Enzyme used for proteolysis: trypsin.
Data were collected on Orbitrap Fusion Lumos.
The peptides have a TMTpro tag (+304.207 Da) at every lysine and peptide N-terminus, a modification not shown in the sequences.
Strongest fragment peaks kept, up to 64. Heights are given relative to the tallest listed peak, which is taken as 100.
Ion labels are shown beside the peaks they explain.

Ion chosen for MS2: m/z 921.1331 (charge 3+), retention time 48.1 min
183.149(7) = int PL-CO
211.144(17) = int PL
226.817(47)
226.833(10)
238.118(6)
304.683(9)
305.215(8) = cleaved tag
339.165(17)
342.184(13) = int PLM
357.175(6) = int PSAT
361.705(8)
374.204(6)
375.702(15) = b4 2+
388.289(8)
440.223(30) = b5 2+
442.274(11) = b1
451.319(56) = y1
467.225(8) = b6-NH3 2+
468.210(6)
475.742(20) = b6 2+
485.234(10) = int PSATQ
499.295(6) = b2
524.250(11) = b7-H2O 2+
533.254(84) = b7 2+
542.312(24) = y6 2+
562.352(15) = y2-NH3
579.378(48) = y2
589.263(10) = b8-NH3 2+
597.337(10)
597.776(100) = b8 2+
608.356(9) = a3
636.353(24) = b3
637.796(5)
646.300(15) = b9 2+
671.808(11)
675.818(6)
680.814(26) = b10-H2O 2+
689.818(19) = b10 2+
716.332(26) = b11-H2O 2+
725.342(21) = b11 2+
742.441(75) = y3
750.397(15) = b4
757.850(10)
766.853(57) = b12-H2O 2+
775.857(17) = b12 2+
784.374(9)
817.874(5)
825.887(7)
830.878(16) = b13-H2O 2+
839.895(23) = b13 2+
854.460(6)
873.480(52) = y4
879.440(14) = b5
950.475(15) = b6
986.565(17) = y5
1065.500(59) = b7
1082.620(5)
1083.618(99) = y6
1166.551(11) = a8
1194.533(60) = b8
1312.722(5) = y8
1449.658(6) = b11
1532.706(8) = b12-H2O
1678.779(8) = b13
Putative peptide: HGHNEADEPSATQPLMYQK
How sure: very high
Precursor neutral mass: 2760.377 Da; Stretches of unproven order: none